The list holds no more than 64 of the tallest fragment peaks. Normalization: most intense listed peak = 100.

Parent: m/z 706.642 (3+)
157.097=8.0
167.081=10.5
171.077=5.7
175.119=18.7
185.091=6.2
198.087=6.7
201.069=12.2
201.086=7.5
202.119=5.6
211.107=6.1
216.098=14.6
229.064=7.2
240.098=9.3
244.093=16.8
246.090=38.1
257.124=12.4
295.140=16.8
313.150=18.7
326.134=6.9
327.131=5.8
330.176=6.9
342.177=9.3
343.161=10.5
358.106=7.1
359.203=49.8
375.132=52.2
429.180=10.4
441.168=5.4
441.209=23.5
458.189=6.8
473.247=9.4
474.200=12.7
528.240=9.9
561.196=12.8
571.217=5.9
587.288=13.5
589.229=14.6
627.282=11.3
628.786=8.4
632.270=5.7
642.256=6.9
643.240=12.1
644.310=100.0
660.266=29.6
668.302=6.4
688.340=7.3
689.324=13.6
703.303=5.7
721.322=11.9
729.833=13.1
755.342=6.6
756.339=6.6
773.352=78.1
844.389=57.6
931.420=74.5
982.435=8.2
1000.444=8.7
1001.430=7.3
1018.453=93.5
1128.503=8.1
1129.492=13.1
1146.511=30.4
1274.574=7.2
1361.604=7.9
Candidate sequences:
* MNEVDAPSQQSSAEGNNPSR | 0.99
Modifications: none | Molecular formula: C82H132N28O36S | Theoretical neutral mass: 2116.9080 Da | Share of listed intensity explained: 88% | From protein: Conserved oligomeric Golgi complex subunit 8 (AXG93_4413s1060, A0A176W1I7) | Protein positions: 557-576 | Stretches of unproven order: M1-N2, P18-S19
Assigned peaks:
157.097=8.0 int PS-CO
167.081=10.5 int PS-H2O
171.077=5.7 ?
175.119=18.7 y1
185.091=6.2 int PS
198.087=6.7 int SQ-H2O
201.069=12.2 ?
201.086=7.5 int AE
202.119=5.6 ?
211.107=6.1 ?
216.098=14.6 int SQ
229.064=7.2 b2-NH3
240.098=9.3 ?
244.093=16.8 int NE
246.090=38.1 b2
257.124=12.4 int QQ
295.140=16.8 int PSQ-H2O
313.150=18.7 int PSQ
326.134=6.9 ?
327.131=5.8 ?
330.176=6.9 ?
342.177=9.3 y3-NH3
343.161=10.5 int NEV
358.106=7.1 b3-NH3
359.203=49.8 y3
375.132=52.2 b3
429.180=10.4 ?
441.168=5.4 ?
441.209=23.5 int PSQQ
458.189=6.8 int NEVD
473.247=9.4 y4
474.200=12.7 b4
528.240=9.9 int PSQQS
561.196=12.8 ?
571.217=5.9 b5-H2O
587.288=13.5 y5
589.229=14.6 b5
627.282=11.3 y6-NH3
628.786=8.4 y12-H2O(2+)
632.270=5.7 a6
642.256=6.9 b6-H2O
643.240=12.1 b6-NH3
644.310=100.0 y6
660.266=29.6 b6
668.302=6.4 ?
688.340=7.3 ?
689.324=13.6 ?
703.303=5.7 ?
721.322=11.9 y14-NH3(2+)
729.833=13.1 y14(2+)
755.342=6.6 y7-H2O
756.339=6.6 ?
773.352=78.1 y7
844.389=57.6 y8
931.420=74.5 y9
982.435=8.2 ?
1000.444=8.7 y10-H2O
1001.430=7.3 y10-NH3
1018.453=93.5 y10
1128.503=8.1 y11-H2O
1129.492=13.1 y11-NH3
1146.511=30.4 y11
1274.574=7.2 y12
1361.604=7.9 y13

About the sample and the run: Derived from Marchantia polymorpha. The protease here was trypsin. Spectra were acquired by HCD fragmentation; the instrument was Orbitrap Exploris 480.